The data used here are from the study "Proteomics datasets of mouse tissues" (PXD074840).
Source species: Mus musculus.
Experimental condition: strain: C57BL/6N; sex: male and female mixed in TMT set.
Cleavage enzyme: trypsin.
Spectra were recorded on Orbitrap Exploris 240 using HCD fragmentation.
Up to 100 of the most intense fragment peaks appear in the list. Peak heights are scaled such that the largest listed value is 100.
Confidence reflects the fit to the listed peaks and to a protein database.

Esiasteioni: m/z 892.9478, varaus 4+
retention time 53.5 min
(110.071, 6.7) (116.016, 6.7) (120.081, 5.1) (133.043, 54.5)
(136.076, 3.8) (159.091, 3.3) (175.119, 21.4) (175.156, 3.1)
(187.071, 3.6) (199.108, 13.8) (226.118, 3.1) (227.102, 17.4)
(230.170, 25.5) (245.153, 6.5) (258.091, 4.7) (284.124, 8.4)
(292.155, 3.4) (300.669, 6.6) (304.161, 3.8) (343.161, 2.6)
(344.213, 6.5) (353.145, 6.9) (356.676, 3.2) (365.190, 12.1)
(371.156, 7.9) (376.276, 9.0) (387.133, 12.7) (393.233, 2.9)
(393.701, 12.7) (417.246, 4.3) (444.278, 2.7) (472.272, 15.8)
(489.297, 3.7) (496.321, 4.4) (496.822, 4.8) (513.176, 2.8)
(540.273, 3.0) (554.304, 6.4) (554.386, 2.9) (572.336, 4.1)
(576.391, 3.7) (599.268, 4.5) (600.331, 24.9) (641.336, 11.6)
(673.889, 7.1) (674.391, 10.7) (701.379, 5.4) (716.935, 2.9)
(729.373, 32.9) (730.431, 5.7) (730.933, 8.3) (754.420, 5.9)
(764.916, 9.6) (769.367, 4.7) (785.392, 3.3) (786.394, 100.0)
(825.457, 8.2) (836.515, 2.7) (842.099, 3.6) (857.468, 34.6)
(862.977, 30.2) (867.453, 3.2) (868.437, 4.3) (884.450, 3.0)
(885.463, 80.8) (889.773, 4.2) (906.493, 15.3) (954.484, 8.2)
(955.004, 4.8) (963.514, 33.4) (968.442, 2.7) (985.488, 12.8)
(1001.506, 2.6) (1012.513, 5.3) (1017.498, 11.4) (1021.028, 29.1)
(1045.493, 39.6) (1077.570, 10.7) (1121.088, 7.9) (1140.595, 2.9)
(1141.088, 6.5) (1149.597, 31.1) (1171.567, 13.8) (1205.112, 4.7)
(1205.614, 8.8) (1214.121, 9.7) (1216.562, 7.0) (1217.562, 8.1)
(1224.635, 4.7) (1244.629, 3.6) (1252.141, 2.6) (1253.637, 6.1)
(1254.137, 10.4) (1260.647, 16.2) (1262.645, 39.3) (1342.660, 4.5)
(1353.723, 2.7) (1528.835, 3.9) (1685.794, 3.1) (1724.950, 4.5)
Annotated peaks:
| m/z | ion |
|---|---|
| 110.07 | Imm-H |
| 133.04 | Imm-C(cam) |
| 159.09 | Imm-W |
| 175.12 | y1 |
| 187.07 | internal EG |
| 199.11 | internal PE-CO |
| 227.10 | internal PE |
| 230.17 | intact tag |
| 258.09 | internal C(+57.02)P |
| 284.12 | internal PEG |
| 304.16 | y2 |
| 343.16 | internal IDN |
| 344.21 | b1 |
| 371.16 | internal PEGS |
| 387.13 | internal C(+57.02)PE |
| 417.25 | y3 |
| 444.28 | a2 |
| 472.27 | b2 |
| 554.30 | y4 |
| 554.39 | internal PVK(+229.16) |
| 572.34 | a3 |
| 599.27 | internal PEGSID |
| 600.33 | b3 |
| 641.34 | y5 |
| 701.38 | a4 |
| 729.37 | b4 |
| 754.42 | y6 |
| 764.92 | y10(2+) |
| 769.37 | b5-NH3 |
| 786.39 | b5 |
| 825.46 | y7 |
| 842.10 | y20(3+) |
| 857.47 | a6 |
| 862.98 | y12(2+) |
| 867.45 | b6-H2O |
| 868.44 | b6-NH3 |
| 885.46 | b6 |
| 906.49 | y13(2+) |
| 955.00 | y14-NH3(2+) |
| 963.51 | y14(2+) |
| 985.49 | y8 |
| 1012.51 | y15-NH3(2+) |
| 1017.50 | a7 |
| 1021.03 | y15(2+) |
| 1045.49 | b7 |
| 1077.57 | y16(2+) |
| 1121.09 | y17(2+) |
| 1140.60 | y18-H2O(2+) |
| 1141.09 | y18-NH3(2+) |
| 1149.60 | y18(2+) |
| 1171.57 | y9 |
| 1205.11 | y19-H2O(2+) |
| 1205.61 | y19-NH3(2+) |
| 1214.12 | y19(2+) |
| 1253.64 | y20-H2O(2+) |
| 1254.14 | y20-NH3(2+) |
| 1262.65 | y20(2+) |
| 1342.66 | y21(2+) |
| 1528.84 | y10 |
| 1724.95 | y12 |
Suggested sequence: (+229.16)-NQQEGVC(+57.02)PEGSIDNSPVK(+229.16)WC(+57.02)ALSHLER
ID confidence: 99%
Mods: a TMT 6/10/11-plex tag on the N-terminus, carbamidomethylation on C7, a TMT 6/10/11-plex tag on K18 and carbamidomethylation on C20; Calculated mass: 3567.7604 Da; Mass error: +0.5 ppm; Share of listed intensity explained: 81%; Bond coverage: 25 of 26; Protein match: Serotransferrin (Tf, Q921I1); Position in protein: 344-370; Protein's organism: Mus musculus; Precursor neutral mass: 3567.762 Da; Stretches of unproven order: P16-V17